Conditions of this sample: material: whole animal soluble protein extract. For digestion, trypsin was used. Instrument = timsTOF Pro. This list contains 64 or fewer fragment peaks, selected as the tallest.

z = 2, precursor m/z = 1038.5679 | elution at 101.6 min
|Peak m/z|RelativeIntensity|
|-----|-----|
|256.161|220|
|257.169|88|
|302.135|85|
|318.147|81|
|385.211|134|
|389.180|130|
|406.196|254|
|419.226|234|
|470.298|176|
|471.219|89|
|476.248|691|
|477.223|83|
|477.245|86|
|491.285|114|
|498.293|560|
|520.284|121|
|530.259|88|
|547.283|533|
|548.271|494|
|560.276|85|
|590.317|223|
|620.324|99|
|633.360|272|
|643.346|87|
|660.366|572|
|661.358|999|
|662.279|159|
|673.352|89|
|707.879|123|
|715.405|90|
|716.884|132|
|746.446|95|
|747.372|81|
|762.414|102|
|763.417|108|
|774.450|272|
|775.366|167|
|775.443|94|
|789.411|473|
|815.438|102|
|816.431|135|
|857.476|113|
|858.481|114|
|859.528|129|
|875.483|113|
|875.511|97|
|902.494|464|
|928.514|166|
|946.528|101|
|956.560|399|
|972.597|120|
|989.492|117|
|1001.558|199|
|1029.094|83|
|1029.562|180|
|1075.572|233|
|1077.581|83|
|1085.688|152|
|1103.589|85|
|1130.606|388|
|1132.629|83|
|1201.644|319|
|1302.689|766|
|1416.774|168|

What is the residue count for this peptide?
Residue count: 20.

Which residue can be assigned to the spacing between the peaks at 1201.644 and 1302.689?
Delta = 101.045; match: threonine (T) (residue mass 101.048).

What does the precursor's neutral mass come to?
Computed: 2075.121 Da. Method: (m/z − 1.00728) × 2.

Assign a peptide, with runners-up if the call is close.
1) AAILEYLTAEVLELAGNASK (near certain, 99%)

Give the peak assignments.
256.161 [b3], 302.135 [int(TAE)], 406.196 [int(LEY)], 419.226 [y4], 470.298 [a5], 476.248 [y5], 498.293 [b5], 530.259 [y6-NH3], 547.283 [y6], 633.360 [a6], 643.346 [b6-H2O], 660.366 [y7], 661.358 [b6], 746.446 [a7], 774.450 [b7], 789.411 [y8], 857.476 [b8-H2O], 858.481 [b8-H2O 13C], 875.483 [b8], 902.494 [y9], 928.514 [b9-H2O], 946.528 [b9], 1001.558 [y10], 1029.562 [prec-H2O++], 1075.572 [b10], 1130.606 [y11], 1201.644 [y12], 1302.689 [y13], 1416.774 [b13]

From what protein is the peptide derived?
Histone H2A (EDS130_LOCUS3061, A0A813QF60, Adineta ricciae), residues 516 to 535 (shared; other genes: 8).